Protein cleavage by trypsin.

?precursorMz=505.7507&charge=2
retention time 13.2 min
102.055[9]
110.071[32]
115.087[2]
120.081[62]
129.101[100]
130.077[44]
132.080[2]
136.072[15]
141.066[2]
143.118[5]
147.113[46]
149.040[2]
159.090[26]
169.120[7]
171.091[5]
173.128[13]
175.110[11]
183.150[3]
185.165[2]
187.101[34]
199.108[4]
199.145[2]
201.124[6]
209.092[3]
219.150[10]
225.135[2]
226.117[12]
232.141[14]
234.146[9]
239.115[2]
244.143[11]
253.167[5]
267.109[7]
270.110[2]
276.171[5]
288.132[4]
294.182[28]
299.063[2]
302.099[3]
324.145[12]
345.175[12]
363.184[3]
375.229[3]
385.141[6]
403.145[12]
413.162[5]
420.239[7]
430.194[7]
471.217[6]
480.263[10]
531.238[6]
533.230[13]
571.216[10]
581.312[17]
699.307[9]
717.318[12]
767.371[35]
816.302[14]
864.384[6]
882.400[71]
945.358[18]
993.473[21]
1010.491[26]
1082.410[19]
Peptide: KDADTWFK - 99%
Bond coverage: 6 of 7 | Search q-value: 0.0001 | Precursor neutral mass: 1009.487 Da
Annotation:
  129.101 y1-H2O
  882.400 y7
  120.081 immonium F
  147.113 y1
  767.371 y6
  294.182 y2
  1010.491 parent
  159.090 immonium W
  581.312 y4
  403.145 int. DADT
  226.117 b2-H2O
  717.318 b6
  480.263 y3
  699.307 b6-H2O
  430.194 b4
  864.384 b7
  531.238 b5
  413.162 b4-NH3
  276.171 y2-H2O
  302.099 int. DAD